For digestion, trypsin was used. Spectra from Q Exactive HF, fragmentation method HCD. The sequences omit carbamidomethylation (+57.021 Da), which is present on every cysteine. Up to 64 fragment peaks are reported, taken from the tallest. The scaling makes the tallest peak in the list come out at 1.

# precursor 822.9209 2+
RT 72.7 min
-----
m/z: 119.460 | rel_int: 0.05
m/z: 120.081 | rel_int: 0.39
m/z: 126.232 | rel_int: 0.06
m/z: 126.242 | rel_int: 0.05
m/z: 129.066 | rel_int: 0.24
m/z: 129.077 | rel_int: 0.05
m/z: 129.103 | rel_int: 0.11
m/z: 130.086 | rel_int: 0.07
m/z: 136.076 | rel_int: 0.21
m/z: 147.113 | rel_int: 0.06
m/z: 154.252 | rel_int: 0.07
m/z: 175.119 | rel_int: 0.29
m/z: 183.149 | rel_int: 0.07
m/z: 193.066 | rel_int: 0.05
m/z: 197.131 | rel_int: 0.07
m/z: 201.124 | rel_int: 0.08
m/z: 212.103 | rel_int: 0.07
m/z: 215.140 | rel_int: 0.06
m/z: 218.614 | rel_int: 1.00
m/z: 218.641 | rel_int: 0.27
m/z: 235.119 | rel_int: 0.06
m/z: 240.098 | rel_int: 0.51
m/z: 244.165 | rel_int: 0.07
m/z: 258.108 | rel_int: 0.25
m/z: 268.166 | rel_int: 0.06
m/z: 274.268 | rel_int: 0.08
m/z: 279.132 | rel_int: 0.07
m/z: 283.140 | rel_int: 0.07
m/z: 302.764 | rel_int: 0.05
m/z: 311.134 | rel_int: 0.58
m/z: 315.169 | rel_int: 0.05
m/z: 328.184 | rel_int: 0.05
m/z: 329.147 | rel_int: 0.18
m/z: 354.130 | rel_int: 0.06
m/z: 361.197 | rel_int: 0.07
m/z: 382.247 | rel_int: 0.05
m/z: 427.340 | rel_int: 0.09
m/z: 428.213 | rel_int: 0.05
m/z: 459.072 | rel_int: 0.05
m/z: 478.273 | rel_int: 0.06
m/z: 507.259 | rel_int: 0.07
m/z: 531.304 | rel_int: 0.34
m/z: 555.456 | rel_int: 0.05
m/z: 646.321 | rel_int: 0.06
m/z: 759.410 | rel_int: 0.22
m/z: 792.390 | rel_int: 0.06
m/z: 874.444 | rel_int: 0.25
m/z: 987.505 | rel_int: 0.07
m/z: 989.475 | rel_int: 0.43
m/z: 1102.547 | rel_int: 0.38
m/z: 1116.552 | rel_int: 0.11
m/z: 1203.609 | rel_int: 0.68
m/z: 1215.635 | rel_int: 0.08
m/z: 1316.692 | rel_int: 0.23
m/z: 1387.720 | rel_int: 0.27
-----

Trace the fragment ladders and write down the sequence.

The precursor at m/z 822.9209 with charge 2+ has a neutral mass of 1643.827 Da.

y ions in order from the C-terminus, measured from water plus a proton (19.018):
y1 175.119: +156.101 = R
y2 361.197: +186.078 = W
y4 531.304: +170.107 = a gap that may be A + V, or G + L/I (this step gives no order)
y5 646.321: +115.017 = D
y6 759.410: +113.089 = L/I
y7 874.444: +115.034 = D
y8 989.475: +115.031 = D
y9 1102.547: +113.072 = L/I
y10 1203.609: +101.062 = T
y11 1316.692: +113.083 = L/I
y12 1387.720: +71.028 = A
Beyond the last y ion, up to the whole peptide (MH+): 257.11 = a gap that may be A + W, or E + Q (this step gives no order)

b ladder, read from the N-terminal end, beginning with a proton (1.007):
b2 258.108: +257.101 = a gap that may be A + W, or C(+57.02) + P, or E + Q (this step gives no order)
b3 329.147: +71.039 = A

That gives <gap 257.101>ALTLDDLD<gap 170.107>WR; these steps do not settle the rest. L stands for leucine or isoleucine, which have the same mass.

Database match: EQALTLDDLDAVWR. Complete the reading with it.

- EQ: calculated 257.101, observed 257.101
- AV: calculated 170.106, observed 170.107
The peptide's calculated mass is 1643.816 Da.

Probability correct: 0.90
Matched peaks:
y1	175.119
int(LT)	215.140
b2-H2O	240.098
b2	258.108
b3-H2O	311.134
b3	329.147
y2	361.197
y4	531.304
y5	646.321
y6	759.410
y7	874.444
y8	989.475
y9	1102.547
y10	1203.609
y11	1316.692
y12	1387.720